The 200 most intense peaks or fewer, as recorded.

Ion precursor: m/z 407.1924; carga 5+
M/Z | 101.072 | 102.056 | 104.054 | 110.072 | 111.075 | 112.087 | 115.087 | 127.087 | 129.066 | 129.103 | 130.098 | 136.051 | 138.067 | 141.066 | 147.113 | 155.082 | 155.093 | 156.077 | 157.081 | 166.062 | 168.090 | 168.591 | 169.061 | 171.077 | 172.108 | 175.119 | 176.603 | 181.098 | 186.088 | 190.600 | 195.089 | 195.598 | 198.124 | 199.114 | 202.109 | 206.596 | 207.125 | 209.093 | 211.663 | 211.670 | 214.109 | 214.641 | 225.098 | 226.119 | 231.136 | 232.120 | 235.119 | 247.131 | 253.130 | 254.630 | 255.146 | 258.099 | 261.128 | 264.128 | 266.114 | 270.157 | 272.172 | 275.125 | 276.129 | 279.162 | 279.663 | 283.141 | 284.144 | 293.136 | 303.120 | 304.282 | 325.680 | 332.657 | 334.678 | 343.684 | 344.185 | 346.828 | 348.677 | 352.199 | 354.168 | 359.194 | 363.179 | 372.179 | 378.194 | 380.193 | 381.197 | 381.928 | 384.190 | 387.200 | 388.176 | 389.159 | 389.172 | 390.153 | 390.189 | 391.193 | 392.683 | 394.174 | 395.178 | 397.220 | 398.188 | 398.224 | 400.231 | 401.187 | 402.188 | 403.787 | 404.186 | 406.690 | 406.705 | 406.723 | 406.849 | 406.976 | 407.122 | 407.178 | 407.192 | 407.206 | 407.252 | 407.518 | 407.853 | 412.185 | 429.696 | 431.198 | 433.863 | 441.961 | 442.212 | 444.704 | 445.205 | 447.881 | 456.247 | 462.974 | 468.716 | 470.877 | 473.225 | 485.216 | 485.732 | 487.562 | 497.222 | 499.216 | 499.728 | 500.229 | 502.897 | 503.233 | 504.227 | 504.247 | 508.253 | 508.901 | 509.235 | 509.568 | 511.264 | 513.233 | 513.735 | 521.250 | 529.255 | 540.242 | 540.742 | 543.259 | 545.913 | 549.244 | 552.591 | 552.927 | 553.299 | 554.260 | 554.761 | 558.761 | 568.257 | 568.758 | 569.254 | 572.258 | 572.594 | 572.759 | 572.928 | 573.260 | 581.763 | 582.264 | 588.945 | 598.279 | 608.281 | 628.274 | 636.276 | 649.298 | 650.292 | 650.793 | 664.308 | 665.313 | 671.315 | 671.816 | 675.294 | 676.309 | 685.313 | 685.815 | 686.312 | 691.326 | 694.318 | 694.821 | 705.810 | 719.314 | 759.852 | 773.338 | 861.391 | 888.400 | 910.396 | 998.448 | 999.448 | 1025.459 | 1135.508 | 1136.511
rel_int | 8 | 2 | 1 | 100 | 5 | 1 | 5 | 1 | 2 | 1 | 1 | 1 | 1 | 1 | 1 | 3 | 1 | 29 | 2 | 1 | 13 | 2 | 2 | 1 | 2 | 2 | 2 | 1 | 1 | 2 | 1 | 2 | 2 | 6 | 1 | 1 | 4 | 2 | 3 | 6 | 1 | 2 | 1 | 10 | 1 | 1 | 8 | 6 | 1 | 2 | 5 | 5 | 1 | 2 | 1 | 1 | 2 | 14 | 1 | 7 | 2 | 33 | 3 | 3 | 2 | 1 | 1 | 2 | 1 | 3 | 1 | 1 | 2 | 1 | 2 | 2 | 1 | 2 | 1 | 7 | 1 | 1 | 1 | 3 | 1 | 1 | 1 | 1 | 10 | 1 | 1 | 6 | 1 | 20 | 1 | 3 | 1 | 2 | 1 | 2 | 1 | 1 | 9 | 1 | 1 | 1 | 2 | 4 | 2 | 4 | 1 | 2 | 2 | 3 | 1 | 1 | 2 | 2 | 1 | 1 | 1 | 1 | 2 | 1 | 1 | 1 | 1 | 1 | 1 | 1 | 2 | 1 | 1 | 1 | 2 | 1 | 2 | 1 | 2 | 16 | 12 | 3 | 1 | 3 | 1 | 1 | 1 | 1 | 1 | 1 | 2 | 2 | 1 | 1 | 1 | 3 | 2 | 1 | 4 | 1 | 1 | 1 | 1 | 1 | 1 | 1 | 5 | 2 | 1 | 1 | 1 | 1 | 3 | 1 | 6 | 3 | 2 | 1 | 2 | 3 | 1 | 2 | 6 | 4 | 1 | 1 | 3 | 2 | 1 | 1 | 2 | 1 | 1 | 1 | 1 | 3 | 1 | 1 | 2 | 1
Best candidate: PGQPQPQHHHSHHHPHH (99%)
Mods: none; Calculated mass: 2030.9221 Da; Error: +1.7 ppm; Matched intensity: 55%; Measured neutral mass: 2030.926 Da
Peak identities: 110.072 is immonium H, 283.141 is b3, 156.077 is y1, 508.901 is y12 3+, 275.125 is y2-H2O, 509.235 is y4-H2O, 226.119 is int. QP, 390.189 is y3, 101.072 is immonium Q, 235.119 is int. HP, 380.193 is b4, 650.292 is y10 2+, 255.146 is a3, 111.075 is immonium H M+1, 581.763 is y9 2+, 207.125 is int. HP-CO, 650.793 is y10 2+ M+1, 412.185 is int. HHH, 513.233 is y8 2+, 284.144 is b3 M+1, 155.082 is b2, 293.136 is y2, 195.598 is y3 2+, 582.264 is y9 2+ M+1, 157.081 is y1 M+1, 664.308 is y5, 433.863 is y10 3+, 332.657 is y5 2+, 198.124 is int. QP-CO, 407.192 is prec 5+, 372.179 is y3-H2O, 401.187 is y6 2+, 403.787 is prec-NH3 5+, 508.253 is b5, 264.128 is y4 2+, 504.227 is y8-H2O 2+, 676.309 is b12-NH3 2+, 513.735 is y8 2+ M+1, 186.088 is int. GQ, 888.400 is y7, 138.067 is y1-H2O, 572.759 is y9-H2O 2+, 363.179 is int. PQH, 276.129 is y2-H2O M+1, 573.260 is y9-H2O 2+ M+1, 391.193 is y3 M+1, 1025.459 is y8, 705.810 is y11-NH3 2+, 444.704 is y7 2+, 266.114 is b3-NH3, 127.087 is a2, 381.197 is b4 M+1, 504.247 is b9 2+, 499.216 is int. HHHS, 540.242 is int. QHHH, 225.098 is int. HS, 352.199 is a4, 445.205 is y7 2+ M+1, 388.176 is y9 3+, 665.313 is y5 M+1

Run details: Origin (species): Homo sapiens. How were the ions fragmented? By HCD.